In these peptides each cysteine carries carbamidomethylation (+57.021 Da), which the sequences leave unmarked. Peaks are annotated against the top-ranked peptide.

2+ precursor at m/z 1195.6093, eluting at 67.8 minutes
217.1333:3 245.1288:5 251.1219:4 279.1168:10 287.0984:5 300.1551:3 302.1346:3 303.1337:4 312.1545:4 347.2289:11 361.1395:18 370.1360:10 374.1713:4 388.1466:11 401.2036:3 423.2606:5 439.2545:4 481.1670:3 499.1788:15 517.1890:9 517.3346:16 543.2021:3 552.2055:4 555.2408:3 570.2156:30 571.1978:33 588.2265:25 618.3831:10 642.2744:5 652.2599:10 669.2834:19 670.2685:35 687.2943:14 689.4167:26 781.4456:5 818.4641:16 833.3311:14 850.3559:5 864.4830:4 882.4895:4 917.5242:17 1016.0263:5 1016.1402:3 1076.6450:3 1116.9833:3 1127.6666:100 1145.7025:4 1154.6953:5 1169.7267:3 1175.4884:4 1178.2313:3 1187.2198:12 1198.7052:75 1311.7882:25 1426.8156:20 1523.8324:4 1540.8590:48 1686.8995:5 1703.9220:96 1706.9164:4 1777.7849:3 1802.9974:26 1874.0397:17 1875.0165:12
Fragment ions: {"347.2289": "y3", "517.3346": "y5", "618.3831": "y6", "689.4167": "y7", "818.4641": "y8", "917.5242": "y9", "1127.6666": "y11", "1198.7052": "y12", "1311.7882": "y13", "1426.8156": "y14", "1540.8590": "y15", "1703.9220": "y16", "1802.9974": "y17", "1874.0397": "y18", "287.0984": "b3", "388.1466": "b4", "517.1890": "b5", "588.2265": "b6", "687.2943": "b7", "850.3559": "b8", "1523.8324": "y15-NH3", "1686.8995": "y16-NH3", "370.1360": "b4-H2O", "499.1788": "b5-H2O", "570.2156": "b6-H2O", "571.1978": "b6-NH3", "669.2834": "b7-H2O", "670.2685": "b7-NH3", "833.3311": "b8-NH3", "1175.4884": "b11-NH3", "300.1551": "internal EAV", "302.1346": "internal TEA", "401.2036": "internal TEAV", "439.2545": "internal PIVE"}
Match: DGNTEAVYNDIAPIVEATGLTVK
Confidence in the match: 99%
Chemical formula: C104H168N26O38
Monoisotopic mass: 2389.2013 Da
Explained intensity: 82%
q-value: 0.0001
Organism: Synechocystis sp.
Order not fixed by the main ion series: D1-N3, P13-I14, G19-L20, T21-K23

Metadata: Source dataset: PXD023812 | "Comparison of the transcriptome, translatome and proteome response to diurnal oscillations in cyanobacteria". Sample from Synechocystis sp. PCC 6803 substr. GT-I. Recorded for this sample: strain: PCC 6803 substrain GT-I; material: cells; medium: BG-11; setting: turbidostat photobioreactor, artificial day-night light regime, 7% CO2. Digestion: trypsin. Fragmentation by HCD; spectra measured on Q Exactive HF.